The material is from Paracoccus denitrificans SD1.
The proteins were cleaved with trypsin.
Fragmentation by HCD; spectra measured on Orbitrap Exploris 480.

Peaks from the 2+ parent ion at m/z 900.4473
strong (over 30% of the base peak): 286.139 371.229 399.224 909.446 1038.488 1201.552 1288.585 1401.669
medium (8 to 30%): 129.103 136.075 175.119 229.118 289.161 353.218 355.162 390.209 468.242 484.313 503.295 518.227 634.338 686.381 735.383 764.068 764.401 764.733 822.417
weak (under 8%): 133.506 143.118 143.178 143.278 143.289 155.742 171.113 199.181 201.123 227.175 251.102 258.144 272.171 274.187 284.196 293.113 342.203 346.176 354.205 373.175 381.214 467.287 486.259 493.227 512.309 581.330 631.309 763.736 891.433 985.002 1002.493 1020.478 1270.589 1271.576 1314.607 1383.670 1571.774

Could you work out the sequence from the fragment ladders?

Neutral precursor mass: 1798.880 Da, from m/z 900.4473 at charge 2+.

Here is the y series, read from the C-terminus and starting from water plus a proton (19.018):
y1 175.119: +156.101 = R
y2 289.161: +114.042 = N
y3 390.209: +101.048 = T
y4 503.295: +113.086 = L/I
y5 634.338: +131.043 = M
y6 735.383: +101.045 = T
y7 822.417: +87.034 = S
y8 909.446: +87.029 = S
y9 1038.488: +129.042 = E
y10 1201.552: +163.064 = Y
y11 1288.585: +87.033 = S
y12 1401.669: +113.084 = L/I
y14 1571.774: +170.105 = a gap, perhaps A + V, or G + L/I
From the last y ion to the whole peptide (MH+): 228.11 = a gap, perhaps D + L/I, or E + V

Beginning at a proton (1.007), read the b ions from the N-terminus:
b2 229.118: +228.111 = a gap, perhaps D + L/I, or E + V, or M + P
b3 286.139: +57.021 = G
b4 399.224: +113.085 = L/I
b5 512.309: +113.085 = L/I

Combined: [228.111]GLLSYESSTMLTNR. These steps give only the mass of each gap. L stands for leucine or isoleucine, which have the same mass.

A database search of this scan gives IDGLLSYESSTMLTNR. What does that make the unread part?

- ID: calculated 228.111, observed 228.111
Peptide mass: 1798.877 Da (calculated).

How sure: near certain
Peak assignments: Y immonium 136.075, internal-GL-CO 143.118, internal-GL 171.113, y1 175.119, internal-LL-CO 199.181, a2 201.123, internal-LL 227.175, b2 229.118, internal-SY 251.102, a3 258.144, internal-GLL 284.196, b3 286.139, y2 289.161, internal-YE 293.113, a4 371.229, b4-H2O 381.214, y3 390.209, b4 399.224, a5 484.313, internal-LSYE 493.227, y4 503.295, b5 512.309, b6-H2O 581.330, y5 634.338, y6 735.383, y7 822.417, y8 909.446, y9-H2O 1020.478, y9 1038.488, y10 1201.552, y11 1288.585, y12 1401.669, y14 1571.774